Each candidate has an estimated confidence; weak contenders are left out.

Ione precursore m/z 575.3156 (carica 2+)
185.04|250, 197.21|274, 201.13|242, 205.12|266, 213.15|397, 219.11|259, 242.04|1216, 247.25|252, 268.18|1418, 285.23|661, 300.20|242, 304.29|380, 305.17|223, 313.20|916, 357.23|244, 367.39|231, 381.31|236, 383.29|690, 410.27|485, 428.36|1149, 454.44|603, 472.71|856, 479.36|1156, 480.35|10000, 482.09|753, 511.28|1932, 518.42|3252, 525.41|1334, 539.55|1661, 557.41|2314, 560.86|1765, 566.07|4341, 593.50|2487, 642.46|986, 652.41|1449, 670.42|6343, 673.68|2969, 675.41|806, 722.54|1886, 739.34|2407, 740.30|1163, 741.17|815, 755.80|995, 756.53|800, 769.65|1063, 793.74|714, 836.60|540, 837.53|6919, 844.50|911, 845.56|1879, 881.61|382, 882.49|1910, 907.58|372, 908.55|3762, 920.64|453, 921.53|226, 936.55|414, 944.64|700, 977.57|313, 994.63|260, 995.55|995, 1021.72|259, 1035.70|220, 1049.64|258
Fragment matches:
480.35,y4
837.53,y7
670.42,b7
566.07,parent-H2O^2
908.55,y8
593.50,y5
557.41,b6
511.28,y9^2
882.49,b9
722.54,y6
652.41,b7-H2O
268.18,y2
428.36,b5
995.55,b10
642.46,a7
313.20,b4
383.29,y3
285.23,a4
410.27,b5-H2O
977.57,b10-H2O
1021.72,y9
Candidates:
1) AGLADEIPDIK(+8.01) (confidence 99%)
Formula: C44[13C]6H84N10[15N]2O18
Mass error: -0.2 ppm
Share of listed intensity explained: 60%
Backbone bonds with an ion: 9 of 10
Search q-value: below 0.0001
Measured neutral mass: 1148.617 Da
Residues the ladder does not order: A1-G2

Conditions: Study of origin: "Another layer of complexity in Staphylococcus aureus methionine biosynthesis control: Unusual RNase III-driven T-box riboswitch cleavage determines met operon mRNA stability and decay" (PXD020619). Sample organism: Staphylococcus aureus subsp. aureus str. Newman. Conditions of this sample: strain: Newman; material: cells; medium: chemically defined medium without methionine; treatment: methionine addition after methionine deprivation; dose: 10 mM methionine. The proteins had been digested by trypsin. Fragment masses are of low resolution, good to about 0.5 m/z.